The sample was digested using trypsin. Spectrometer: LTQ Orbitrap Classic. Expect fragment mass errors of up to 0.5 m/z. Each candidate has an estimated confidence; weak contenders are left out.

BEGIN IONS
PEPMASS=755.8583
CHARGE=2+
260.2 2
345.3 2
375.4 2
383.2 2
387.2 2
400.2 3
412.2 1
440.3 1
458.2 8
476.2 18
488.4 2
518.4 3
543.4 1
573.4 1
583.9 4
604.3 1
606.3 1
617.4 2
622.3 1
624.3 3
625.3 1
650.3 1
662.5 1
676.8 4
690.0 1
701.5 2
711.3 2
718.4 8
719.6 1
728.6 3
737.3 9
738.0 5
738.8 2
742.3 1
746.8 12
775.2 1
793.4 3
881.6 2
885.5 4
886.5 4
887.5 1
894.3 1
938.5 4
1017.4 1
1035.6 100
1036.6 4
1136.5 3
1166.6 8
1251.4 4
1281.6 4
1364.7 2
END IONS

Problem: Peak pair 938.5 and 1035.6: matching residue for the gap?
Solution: gap=97.1; residue=proline (P); residue mass=97.1

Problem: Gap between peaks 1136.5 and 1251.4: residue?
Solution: Peak-to-peak difference 114.9; matches aspartate (D), residue mass 115.0.

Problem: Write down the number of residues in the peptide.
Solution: The peptide has 14 residues.

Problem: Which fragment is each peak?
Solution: 260.2 y2+, 345.3 b4+, 458.2 b5-H2O+, 476.2 b5+, 518.4 y9++, 583.9 y10++, 617.4 y5+, 676.8 y12++, 718.4 y6+, 719.6 y6+ iso1, 746.8 prec-H2O++, 793.4 b8+, 938.5 y8+, 1035.6 y9+, 1036.6 y9+ iso1, 1136.5 b11+, 1166.6 y10+, 1251.4 b12+, 1281.6 y11+, 1364.7 b13+

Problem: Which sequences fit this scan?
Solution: ASADMPGYTEIDLK, confident, 99%

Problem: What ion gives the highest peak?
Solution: At m/z 1035.6: y9+, corresponding to the last 9 residues (PGYTEIDLK), charge 1+.